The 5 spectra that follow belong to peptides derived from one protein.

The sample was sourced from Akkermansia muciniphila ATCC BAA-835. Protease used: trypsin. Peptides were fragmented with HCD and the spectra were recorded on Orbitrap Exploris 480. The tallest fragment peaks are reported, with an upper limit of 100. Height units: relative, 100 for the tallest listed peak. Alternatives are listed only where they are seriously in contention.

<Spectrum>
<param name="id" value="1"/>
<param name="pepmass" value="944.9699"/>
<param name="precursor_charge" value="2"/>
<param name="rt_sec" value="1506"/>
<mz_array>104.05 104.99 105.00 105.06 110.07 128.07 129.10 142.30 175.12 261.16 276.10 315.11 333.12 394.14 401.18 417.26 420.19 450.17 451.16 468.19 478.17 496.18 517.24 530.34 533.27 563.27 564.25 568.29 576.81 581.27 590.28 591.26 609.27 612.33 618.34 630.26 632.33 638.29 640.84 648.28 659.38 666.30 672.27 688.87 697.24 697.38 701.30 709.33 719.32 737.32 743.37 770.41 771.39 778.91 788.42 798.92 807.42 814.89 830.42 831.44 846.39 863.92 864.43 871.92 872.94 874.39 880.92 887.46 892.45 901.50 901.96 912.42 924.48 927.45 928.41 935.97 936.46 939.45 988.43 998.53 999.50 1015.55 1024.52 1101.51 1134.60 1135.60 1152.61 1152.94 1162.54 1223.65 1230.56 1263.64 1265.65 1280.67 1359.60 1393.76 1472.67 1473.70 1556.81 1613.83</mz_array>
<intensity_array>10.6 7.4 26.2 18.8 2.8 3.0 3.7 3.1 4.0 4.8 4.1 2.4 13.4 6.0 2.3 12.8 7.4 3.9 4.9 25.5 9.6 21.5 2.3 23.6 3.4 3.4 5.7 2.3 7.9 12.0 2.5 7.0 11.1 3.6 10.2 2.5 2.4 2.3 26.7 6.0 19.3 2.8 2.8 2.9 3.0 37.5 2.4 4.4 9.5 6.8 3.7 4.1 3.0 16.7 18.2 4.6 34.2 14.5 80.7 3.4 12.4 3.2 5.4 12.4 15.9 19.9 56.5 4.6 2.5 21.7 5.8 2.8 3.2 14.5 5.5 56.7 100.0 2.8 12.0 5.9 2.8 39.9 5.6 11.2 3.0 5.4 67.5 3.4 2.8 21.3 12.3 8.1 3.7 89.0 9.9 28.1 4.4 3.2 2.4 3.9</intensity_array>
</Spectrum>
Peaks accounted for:
| m/z | ion |
|---|---|
| 261.16 | y2 |
| 417.26 | y3 |
| 530.34 | y4 |
| 659.38 | y5 |
| 788.42 | y6 |
| 901.50 | y7 |
| 1015.55 | y8 |
| 1152.61 | y9 |
| 576.81 | y9²⁺ |
| 1223.65 | y10 |
| 612.33 | y10²⁺ |
| 1280.67 | y11 |
| 640.84 | y11²⁺ |
| 1393.76 | y12 |
| 697.38 | y12²⁺ |
| 1556.81 | y13 |
| 778.91 | y13²⁺ |
| 1613.83 | y14 |
| 807.42 | y14²⁺ |
| 872.94 | y15²⁺ |
| 276.10 | b3 |
| 333.12 | b4 |
| 496.18 | b5 |
| 609.27 | b6 |
| 666.30 | b7 |
| 737.32 | b8 |
| 874.39 | b9 |
| 988.43 | b10 |
| 1101.51 | b11 |
| 1230.56 | b12 |
| 1359.60 | b13 |
| 1472.67 | b14 |
| 814.89 | b15²⁺ |
| 871.92 | b16²⁺ |
| 129.10 | y1-H2O |
| 770.41 | y6-H2O |
| 998.53 | y8-NH3 |
| 1134.60 | y9-H2O |
| 1135.60 | y9-NH3 |
| 568.29 | y9-NH3²⁺ |
| 1263.64 | y11-NH3 |
| 632.33 | y11-NH3²⁺ |
| 688.87 | y12-NH3²⁺ |
| 798.92 | y14-NH3²⁺ |
| 864.43 | y15-NH3²⁺ |
| 892.45 | y16-H2O²⁺ |
| 315.11 | b4-H2O |
| 478.17 | b5-H2O |
| 591.26 | b6-H2O |
| 648.28 | b7-H2O |
| 719.32 | b8-H2O |
| 468.19 | a5 |
| 581.27 | a6 |
| 709.33 | a8 |
| 846.39 | a9 |
| 935.97 | precursor-H2O²⁺ |
| 936.46 | precursor-NH3²⁺ |
| 104.05 | imm(M) |
| 110.07 | imm(H) |
Best hit: SGMGYLGAHNLEELRNK (firm, 99%)

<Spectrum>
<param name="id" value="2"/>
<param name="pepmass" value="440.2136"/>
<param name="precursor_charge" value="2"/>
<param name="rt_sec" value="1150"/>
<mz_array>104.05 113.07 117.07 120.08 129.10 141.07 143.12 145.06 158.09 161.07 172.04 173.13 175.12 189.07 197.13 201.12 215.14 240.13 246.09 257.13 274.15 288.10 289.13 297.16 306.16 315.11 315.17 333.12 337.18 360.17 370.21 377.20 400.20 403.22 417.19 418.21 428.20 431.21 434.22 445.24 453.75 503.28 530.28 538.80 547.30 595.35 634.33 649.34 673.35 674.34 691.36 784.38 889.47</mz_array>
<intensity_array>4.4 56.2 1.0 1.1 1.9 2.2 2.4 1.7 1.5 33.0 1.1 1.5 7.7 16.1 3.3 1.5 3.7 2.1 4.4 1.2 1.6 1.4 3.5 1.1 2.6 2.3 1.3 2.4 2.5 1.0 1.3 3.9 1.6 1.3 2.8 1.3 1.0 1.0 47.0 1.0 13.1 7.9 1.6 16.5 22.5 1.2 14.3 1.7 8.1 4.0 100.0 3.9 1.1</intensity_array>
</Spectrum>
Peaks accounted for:
| m/z | ion |
|---|---|
| 175.12 | y1 |
| 306.16 | y2 |
| 377.20 | y3 |
| 434.22 | y4 |
| 547.30 | y5 |
| 274.15 | y5²⁺ |
| 634.33 | y6 |
| 691.36 | y7 |
| 189.07 | b2 |
| 246.09 | b3 |
| 333.12 | b4 |
| 158.09 | y1-NH3 |
| 289.13 | y2-NH3 |
| 360.17 | y3-NH3 |
| 417.19 | y4-NH3 |
| 530.28 | y5-NH3 |
| 673.35 | y7-H2O |
| 337.18 | y7-H2O²⁺ |
| 315.11 | b4-H2O |
| 428.20 | b5-H2O |
| 161.07 | a2 |
| 431.21 | precursor-H2O²⁺ |
| 117.07 | internal GS-CO |
| 145.06 | internal GS |
| 173.13 | internal SL-CO |
| 201.12 | internal SL |
| 315.17 | internal GSLG |
| 104.05 | imm(M) |
Best hit: GMGSLGAMR (firm, 99%)

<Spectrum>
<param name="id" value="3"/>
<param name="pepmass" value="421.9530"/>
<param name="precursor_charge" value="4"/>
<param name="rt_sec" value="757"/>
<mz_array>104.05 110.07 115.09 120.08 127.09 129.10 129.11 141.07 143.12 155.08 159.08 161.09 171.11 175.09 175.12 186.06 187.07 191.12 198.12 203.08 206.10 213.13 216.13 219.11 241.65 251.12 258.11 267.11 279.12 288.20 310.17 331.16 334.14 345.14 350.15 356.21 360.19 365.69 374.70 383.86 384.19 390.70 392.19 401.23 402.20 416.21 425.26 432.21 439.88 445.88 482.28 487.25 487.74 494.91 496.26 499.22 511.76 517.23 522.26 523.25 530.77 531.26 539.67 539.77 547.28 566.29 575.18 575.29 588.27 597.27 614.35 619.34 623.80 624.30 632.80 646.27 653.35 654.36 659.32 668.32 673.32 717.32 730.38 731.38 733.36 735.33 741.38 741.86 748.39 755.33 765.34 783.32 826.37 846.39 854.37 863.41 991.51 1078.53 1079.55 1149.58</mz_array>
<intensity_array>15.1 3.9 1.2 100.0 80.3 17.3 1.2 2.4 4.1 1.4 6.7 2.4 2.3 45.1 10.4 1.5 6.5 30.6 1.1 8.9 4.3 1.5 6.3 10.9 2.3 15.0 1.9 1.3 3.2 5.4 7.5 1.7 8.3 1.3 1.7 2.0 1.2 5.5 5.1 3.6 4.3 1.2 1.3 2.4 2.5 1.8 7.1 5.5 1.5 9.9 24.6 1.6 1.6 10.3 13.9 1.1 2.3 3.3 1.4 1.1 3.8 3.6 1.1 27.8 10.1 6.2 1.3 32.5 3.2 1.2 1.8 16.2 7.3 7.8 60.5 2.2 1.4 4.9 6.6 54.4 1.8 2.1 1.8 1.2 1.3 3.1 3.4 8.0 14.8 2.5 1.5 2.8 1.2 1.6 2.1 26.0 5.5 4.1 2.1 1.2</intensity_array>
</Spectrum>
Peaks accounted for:
| m/z | ion |
|---|---|
| 175.12 | y1 |
| 288.20 | y2 |
| 425.26 | y3 |
| 213.13 | y3²⁺ |
| 482.28 | y4 |
| 241.65 | y4²⁺ |
| 619.34 | y5 |
| 310.17 | y5²⁺ |
| 748.39 | y6 |
| 374.70 | y6²⁺ |
| 863.41 | y7 |
| 432.21 | y7²⁺ |
| 991.51 | y8 |
| 496.26 | y8²⁺ |
| 1078.53 | y9 |
| 539.77 | y9²⁺ |
| 360.19 | y9³⁺ |
| 1149.58 | y10 |
| 575.29 | y10²⁺ |
| 383.86 | y10³⁺ |
| 632.80 | y11²⁺ |
| 668.32 | y12²⁺ |
| 445.88 | y12³⁺ |
| 741.86 | y13²⁺ |
| 494.91 | y13³⁺ |
| 203.08 | b2 |
| 350.15 | b3 |
| 365.69 | y6-H2O²⁺ |
| 846.39 | y7-NH3 |
| 487.25 | y8-H2O²⁺ |
| 487.74 | y8-NH3²⁺ |
| 530.77 | y9-H2O²⁺ |
| 531.26 | y9-NH3²⁺ |
| 566.29 | y10-H2O²⁺ |
| 623.80 | y11-H2O²⁺ |
| 624.30 | y11-NH3²⁺ |
| 659.32 | y12-H2O²⁺ |
| 175.09 | a2 |
| 141.07 | internal AS-H2O |
| 159.08 | internal AS |
| 187.07 | internal AD |
| 191.12 | internal FA-CO |
| 198.12 | internal SK-H2O |
| 216.13 | internal SK |
| 219.11 | internal FA |
| 251.12 | internal MF-CO |
| 258.11 | internal ADA |
| 267.11 | internal EH |
| 279.12 | internal MF |
| 331.16 | internal SKD |
| 334.14 | internal FAD |
| 345.14 | internal ADAS |
| 402.20 | internal DASK |
| 104.05 | imm(M) |
| 110.07 | imm(H) |
| 120.08 | imm(F) |
| 129.11 | imm(R) |
Best hit: AMFADASKDEHGHLR (firm, 99%)

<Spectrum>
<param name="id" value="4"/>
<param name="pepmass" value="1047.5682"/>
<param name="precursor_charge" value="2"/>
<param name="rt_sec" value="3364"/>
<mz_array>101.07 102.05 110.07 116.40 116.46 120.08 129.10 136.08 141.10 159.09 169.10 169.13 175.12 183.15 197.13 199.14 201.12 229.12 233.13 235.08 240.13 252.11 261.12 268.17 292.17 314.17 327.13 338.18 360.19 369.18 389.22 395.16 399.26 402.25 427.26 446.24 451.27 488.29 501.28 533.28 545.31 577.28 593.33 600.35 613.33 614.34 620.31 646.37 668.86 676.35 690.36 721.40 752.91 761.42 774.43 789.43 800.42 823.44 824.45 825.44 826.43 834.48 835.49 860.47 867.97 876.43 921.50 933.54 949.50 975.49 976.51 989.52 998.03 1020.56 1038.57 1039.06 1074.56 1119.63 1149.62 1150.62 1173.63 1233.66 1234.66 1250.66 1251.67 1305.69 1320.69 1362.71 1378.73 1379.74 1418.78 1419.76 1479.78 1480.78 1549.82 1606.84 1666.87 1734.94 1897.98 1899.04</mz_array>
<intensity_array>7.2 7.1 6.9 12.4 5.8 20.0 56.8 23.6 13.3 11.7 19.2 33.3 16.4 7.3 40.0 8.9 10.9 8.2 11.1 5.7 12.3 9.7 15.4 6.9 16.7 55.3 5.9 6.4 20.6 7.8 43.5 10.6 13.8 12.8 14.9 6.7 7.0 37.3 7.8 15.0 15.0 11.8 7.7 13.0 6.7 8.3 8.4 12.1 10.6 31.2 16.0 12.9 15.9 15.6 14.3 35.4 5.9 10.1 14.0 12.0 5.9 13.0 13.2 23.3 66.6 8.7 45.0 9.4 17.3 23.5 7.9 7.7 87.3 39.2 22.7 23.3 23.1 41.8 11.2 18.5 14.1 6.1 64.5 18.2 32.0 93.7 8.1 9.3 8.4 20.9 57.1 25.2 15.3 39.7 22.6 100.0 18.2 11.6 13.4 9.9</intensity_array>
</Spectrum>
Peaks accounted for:
| m/z | ion |
|---|---|
| 175.12 | y1 |
| 402.25 | y4 |
| 533.28 | y5 |
| 646.37 | y6 |
| 774.43 | y7 |
| 921.50 | y8 |
| 1020.56 | y9 |
| 1119.63 | y10 |
| 1234.66 | y11 |
| 1305.69 | y12 |
| 1418.78 | y13 |
| 1549.82 | y14 |
| 1606.84 | y15 |
| 1734.94 | y16 |
| 867.97 | y16²⁺ |
| 1897.98 | y17 |
| 949.50 | y17²⁺ |
| 998.03 | y18²⁺ |
| 197.13 | b2 |
| 360.19 | b3 |
| 488.29 | b4 |
| 545.31 | b5 |
| 676.35 | b6 |
| 789.43 | b7 |
| 860.47 | b8 |
| 975.49 | b9 |
| 1074.56 | b10 |
| 1173.63 | b11 |
| 1320.69 | b12 |
| 989.52 | y18-NH3²⁺ |
| 169.13 | a2 |
| 1038.57 | precursor-H2O²⁺ |
| 1039.06 | precursor-NH3²⁺ |
| 199.14 | internal VV |
| 233.13 | internal PY-CO |
| 261.12 | internal PY |
| 292.17 | internal YK |
| 314.17 | internal DVV |
| 389.22 | internal PYK |
| 446.24 | internal PYKG |
| 577.28 | internal PYKGM |
| 690.36 | internal PYKGML |
| 101.07 | imm(Q) |
| 120.08 | imm(F) |
| 136.08 | imm(Y) |
Best hit: VPYKGMLADVVFQLMGGLR (firm, 99%)

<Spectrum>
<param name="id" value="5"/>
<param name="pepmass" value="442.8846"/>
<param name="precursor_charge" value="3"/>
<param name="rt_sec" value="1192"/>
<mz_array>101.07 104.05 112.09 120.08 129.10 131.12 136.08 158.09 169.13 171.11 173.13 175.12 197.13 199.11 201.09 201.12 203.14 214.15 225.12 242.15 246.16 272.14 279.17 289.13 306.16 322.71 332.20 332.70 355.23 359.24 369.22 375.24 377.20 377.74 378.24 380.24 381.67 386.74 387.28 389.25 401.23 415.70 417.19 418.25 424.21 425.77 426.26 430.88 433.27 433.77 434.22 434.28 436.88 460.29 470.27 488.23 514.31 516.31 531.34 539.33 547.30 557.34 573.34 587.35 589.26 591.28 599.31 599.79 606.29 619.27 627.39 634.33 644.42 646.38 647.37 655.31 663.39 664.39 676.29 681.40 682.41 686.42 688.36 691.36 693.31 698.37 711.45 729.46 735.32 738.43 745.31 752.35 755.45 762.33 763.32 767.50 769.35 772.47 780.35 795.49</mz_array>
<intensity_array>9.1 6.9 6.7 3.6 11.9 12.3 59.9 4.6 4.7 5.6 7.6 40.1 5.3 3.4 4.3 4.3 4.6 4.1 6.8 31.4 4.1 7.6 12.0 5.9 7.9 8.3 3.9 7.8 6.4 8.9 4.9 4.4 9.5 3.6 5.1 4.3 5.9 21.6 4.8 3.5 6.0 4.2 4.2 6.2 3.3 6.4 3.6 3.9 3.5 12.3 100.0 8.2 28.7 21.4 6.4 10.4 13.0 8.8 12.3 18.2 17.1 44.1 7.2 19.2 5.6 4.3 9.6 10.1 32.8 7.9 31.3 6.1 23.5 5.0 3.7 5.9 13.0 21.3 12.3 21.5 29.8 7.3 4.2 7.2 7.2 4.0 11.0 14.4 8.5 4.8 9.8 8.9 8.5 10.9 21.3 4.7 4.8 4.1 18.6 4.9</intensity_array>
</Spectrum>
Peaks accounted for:
| m/z | ion |
|---|---|
| 175.12 | y1 |
| 306.16 | y2 |
| 377.20 | y3 |
| 434.22 | y4 |
| 547.30 | y5 |
| 634.33 | y6 |
| 691.36 | y7 |
| 599.79 | y11²⁺ |
| 693.31 | b6 |
| 780.35 | b7 |
| 158.09 | y1-NH3 |
| 289.13 | y2-NH3 |
| 417.19 | y4-NH3 |
| 591.28 | y11-NH3²⁺ |
| 488.23 | b4-NH3 |
| 619.27 | b5-NH3 |
| 676.29 | b6-NH3 |
| 762.33 | b7-H2O |
| 763.32 | b7-NH3 |
| 381.67 | b7-H2O²⁺ |
| 101.07 | a1 |
| 752.35 | a7 |
| 436.88 | precursor-H2O³⁺ |
| 242.15 | internal LGA |
| 104.05 | imm(M) |
| 112.09 | imm(R-NH3) |
| 136.08 | imm(Y) |
Best hit: QYRGMGSLGAMR (firm, 99%)
Further peaks fit a co-eluting peptide: KSFQDYPTIAR (3+), giving y2 246.16, y3 359.24, y4 460.29, y5 557.34, b5 606.29, b6 769.35

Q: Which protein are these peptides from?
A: Inosine-5'-monophosphate dehydrogenase (guaB, B2UQ38).

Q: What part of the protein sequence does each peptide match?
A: AMFADASKDEHGHLR (205-219), QYRGMGSLGAMR (383-394), GMGSLGAMR (386-394), VPYKGMLADVVFQLMGGLR (418-436), SGMGYLGAHNLEELRNK (437-453).

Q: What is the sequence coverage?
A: They account for 63 of the protein's 483 residues (13%).